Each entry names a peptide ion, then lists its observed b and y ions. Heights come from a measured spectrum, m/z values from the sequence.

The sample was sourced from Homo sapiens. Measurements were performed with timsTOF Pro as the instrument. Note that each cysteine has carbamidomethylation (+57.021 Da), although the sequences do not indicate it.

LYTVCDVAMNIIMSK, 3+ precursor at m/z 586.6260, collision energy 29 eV
365.185 = 0.693 [y3]
378.202 = 0.443 [b3]
477.271 = 0.486 [b4]
478.269 = 0.593 [y4]
591.353 = 0.500 [y5]
705.396 = 0.322 [y6]
752.328 = 0.878 [b6]
836.437 = 0.614 [y7]
851.397 = 1.000 [b7]
907.474 = 0.329 [y8]

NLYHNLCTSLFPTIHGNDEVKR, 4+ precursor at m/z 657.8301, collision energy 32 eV
391.198 = 0.297 [b3]
477.741 = 0.470 [y8++]
528.257 = 0.302 [b4]
531.325 = 0.426 [y4]
534.283 = 0.426 [y9++]
552.251 = 0.272 [b9++]
584.807 = 1.000 [y10++]
633.333 = 0.658 [y11++]
642.299 = 0.332 [b5]
706.868 = 0.812 [y12++]
755.383 = 0.421 [b6]
760.395 = 0.297 [y6]
763.410 = 0.396 [y13++]
806.926 = 0.510 [y14++]
817.416 = 0.352 [y7]
857.450 = 0.391 [y15++]
915.414 = 0.252 [b7]
937.465 = 0.346 [y16++]
954.475 = 0.149 [y8]
1067.559 = 0.470 [y9]
1103.494 = 0.332 [b9]
1168.607 = 0.094 [y10]
1265.660 = 0.307 [y11]

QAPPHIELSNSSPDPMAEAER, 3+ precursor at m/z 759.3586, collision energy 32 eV
200.103 = 0.446 [b2]
375.199 = 0.407 [y3]
387.201 = 0.480 [b7++]
394.208 = 0.245 [b4]
402.189 = 0.976 [y7++]
443.743 = 0.510 [b8++]
487.259 = 0.480 [b9++]
504.241 = 0.314 [y4]
508.229 = 1.000 [y9++]
531.267 = 0.221 [b5]
544.280 = 0.422 [b10++]
551.745 = 0.554 [y10++]
575.278 = 0.294 [y5]
587.796 = 0.044 [b11++]
595.261 = 0.436 [y11++]
631.312 = 0.427 [b12++]
644.352 = 0.289 [b6]
652.283 = 0.319 [y12++]
706.319 = 0.270 [y6]
737.352 = 0.471 [b14++]
773.394 = 0.495 [b7]
803.372 = 0.941 [y7]
851.399 = 0.520 [b16++]
873.404 = 0.245 [y16++]
886.478 = 0.137 [b8]
886.917 = 0.358 [b17++]
918.399 = 0.358 [y8]
941.934 = 0.353 [y17++]
973.510 = 0.211 [b9]
1015.451 = 0.892 [y9]
1038.986 = 0.598 [y19++]
1087.553 = 0.191 [b10]
1102.483 = 0.250 [y10]
1189.515 = 0.044 [y11]
1261.617 = 0.162 [b12]
1358.670 = 0.235 [b13]